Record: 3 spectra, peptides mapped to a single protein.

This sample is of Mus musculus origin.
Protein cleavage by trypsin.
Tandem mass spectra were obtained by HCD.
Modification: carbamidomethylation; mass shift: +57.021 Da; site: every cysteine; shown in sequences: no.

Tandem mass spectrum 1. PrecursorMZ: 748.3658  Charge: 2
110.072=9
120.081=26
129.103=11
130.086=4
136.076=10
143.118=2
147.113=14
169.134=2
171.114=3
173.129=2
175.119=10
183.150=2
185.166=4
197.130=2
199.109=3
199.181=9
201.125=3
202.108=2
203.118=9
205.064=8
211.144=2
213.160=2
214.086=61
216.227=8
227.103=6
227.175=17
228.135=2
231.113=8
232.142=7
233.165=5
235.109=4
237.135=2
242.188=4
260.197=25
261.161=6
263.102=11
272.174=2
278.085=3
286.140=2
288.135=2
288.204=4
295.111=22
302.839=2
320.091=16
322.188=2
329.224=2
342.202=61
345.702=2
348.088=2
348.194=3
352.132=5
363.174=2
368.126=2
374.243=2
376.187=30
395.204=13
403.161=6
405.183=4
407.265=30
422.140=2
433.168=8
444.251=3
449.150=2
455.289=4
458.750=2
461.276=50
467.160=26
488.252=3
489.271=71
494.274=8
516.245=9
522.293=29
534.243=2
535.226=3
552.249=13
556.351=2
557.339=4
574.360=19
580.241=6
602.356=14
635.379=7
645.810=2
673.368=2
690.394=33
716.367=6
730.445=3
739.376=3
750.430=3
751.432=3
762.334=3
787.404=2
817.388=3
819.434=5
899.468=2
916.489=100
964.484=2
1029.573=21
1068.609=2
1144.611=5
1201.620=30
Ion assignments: 916.489: y8, 690.394: y6, 1201.620: y11, 522.293: internal PEPVV, 467.160: b4, 120.081: Imm-F, 295.111: b2, 1029.573: y9, 320.091: internal M[Oxidation]GD, 552.249: a5, 395.204: y3, 136.076: Imm-Y, 175.119: y1, 516.245: b5-CH4SO, 231.113: b2-CH4SO, 494.274: y4, 232.142: y2, 580.241: b5, 716.367: p-CH4SO++, 403.161: b4-CH4SO, 352.132: b3, 1144.611: y10, 819.434: y7, 286.140: internal GDL, 288.135: b3-CH4SO, 899.468: y8-NH3, 673.368: y6-NH3, 458.750: y8++, 449.150: b4-H2O, 345.702: y6++
Candidate: FM[Oxidation]GDLPEPVVYGR, 99%

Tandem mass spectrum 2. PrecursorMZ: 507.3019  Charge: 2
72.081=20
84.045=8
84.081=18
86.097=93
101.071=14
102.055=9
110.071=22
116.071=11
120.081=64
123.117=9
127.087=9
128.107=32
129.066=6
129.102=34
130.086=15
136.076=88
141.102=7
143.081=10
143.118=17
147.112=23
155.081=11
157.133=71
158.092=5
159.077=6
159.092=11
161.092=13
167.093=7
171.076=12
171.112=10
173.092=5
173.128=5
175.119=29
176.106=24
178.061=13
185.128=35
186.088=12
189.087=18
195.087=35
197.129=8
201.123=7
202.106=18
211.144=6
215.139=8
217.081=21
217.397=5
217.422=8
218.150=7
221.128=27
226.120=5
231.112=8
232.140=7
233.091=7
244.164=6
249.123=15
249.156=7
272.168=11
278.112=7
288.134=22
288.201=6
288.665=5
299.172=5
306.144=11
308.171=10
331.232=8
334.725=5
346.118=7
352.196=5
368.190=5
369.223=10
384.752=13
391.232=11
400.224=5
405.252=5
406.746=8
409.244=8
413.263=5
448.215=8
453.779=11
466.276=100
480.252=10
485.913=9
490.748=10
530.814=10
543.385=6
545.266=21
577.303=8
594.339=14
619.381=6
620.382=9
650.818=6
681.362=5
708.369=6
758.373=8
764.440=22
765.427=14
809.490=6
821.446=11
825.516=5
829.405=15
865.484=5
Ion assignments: 86.097: Imm-L/I, 129.102: y1-H2O, 147.112: y1, 72.081: Imm-V, 84.081: Imm-K-NH3, 189.087: b2, 130.086: y1-NH3, 101.071: Imm-Q, 161.092: a2, 384.752: y7++, 171.076: b2-H2O, 84.045: Imm-Q-NH3, 331.232: y3, 218.150: y2, 201.123: y2-NH3, 543.385: y5, 413.263: y8++, 825.516: y8
Candidate: STGPQVILAK, 99%
Probable second peptide in the scan: FTGLQPPPR, charge 2, m/z 506.78; its peaks: 175.119: y1, 249.123: b2, 272.168: y2, 306.144: b3, 369.223: y3, 466.276: y4, 594.339: y5, 764.440: y7, 865.484: y8

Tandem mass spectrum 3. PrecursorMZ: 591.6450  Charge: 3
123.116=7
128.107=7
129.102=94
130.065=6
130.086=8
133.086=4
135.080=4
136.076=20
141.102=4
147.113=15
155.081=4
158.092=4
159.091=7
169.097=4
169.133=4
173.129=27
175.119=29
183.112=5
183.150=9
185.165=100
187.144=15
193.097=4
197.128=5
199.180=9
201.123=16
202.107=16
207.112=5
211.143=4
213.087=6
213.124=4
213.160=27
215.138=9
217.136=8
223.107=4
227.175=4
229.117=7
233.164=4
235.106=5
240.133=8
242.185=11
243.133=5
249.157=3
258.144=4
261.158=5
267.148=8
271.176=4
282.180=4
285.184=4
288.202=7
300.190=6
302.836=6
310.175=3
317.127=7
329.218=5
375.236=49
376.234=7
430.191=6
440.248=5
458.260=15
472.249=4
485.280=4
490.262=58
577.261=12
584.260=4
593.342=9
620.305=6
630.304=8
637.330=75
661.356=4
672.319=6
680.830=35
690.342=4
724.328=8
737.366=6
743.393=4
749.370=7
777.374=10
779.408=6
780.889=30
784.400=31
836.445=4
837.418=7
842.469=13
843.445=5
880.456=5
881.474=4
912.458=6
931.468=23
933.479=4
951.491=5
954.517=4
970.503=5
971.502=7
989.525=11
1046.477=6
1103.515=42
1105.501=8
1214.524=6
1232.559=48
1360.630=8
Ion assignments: 185.165: a2, 637.330: y5, 490.262: y4, 375.236: y3, 1232.559: y10, 1103.515: y9, 680.830: y11++, 784.400: y6, 780.889: y13++, 175.119: y1, 173.129: internal IS-CO, 213.160: b2, 931.468: y7, 201.123: internal IS, 458.260: internal SLKE, 842.469: b8, 242.185: internal LK, 989.525: b9, 240.133: internal KE-H2O, 288.202: y2, 737.366: y12++, 430.191: internal KEGD, 672.319: y11-NH3++, 300.190: b3, 620.305: y5-NH3, 329.218: internal SLK, 183.112: internal IS-H2O, 282.180: b3-H2O, 258.144: internal KE, 271.176: y2-NH3, 472.249: y4-H2O, 158.092: y1-NH3
Candidate: VISLKEGDFFFDSLR, 99%

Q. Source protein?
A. Unconventional myosin-VIIb (Myo7b, Q99MZ6).